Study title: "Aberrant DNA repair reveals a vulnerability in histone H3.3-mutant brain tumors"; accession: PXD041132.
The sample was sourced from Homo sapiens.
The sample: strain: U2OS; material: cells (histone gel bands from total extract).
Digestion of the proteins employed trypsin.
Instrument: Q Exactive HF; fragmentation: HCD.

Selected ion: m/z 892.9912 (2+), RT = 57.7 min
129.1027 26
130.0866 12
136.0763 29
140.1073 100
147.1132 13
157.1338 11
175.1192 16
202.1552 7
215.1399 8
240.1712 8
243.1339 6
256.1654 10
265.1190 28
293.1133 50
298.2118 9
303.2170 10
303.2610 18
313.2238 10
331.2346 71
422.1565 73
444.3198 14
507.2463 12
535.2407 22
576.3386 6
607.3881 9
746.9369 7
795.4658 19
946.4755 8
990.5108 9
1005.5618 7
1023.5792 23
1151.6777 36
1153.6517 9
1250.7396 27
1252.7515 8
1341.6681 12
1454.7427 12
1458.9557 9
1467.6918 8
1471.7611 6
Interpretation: YEEIVKEVSTYIK[Propionyl]K
Posterior probability: 0.90
Other possibilities: -
Formula: C83H133N17O26; Precursor mass error: +4.0 ppm; Matched intensity: 71%; Backbone bonds with an ion: 10 of 13; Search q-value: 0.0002
Explained peaks:
147.1132	y1
331.2346	y2
444.3198	y3
607.3881	y4
795.4658	y6
1023.5792	y8
1151.6777	y9
576.3386	y9^2
1250.7396	y10
746.9369	y12^2
293.1133	b2
422.1565	b3
535.2407	b4
990.5108	b8
1341.6681	b11
1454.7427	b12
129.1027	y1-H2O
130.0866	y1-NH3
313.2238	y2-H2O
1005.5618	y8-H2O
265.1190	a2
507.2463	a4
215.1399	EI-CO internal
243.1339	EI internal
298.2118	IK[Propionyl] internal
136.0763	imm Y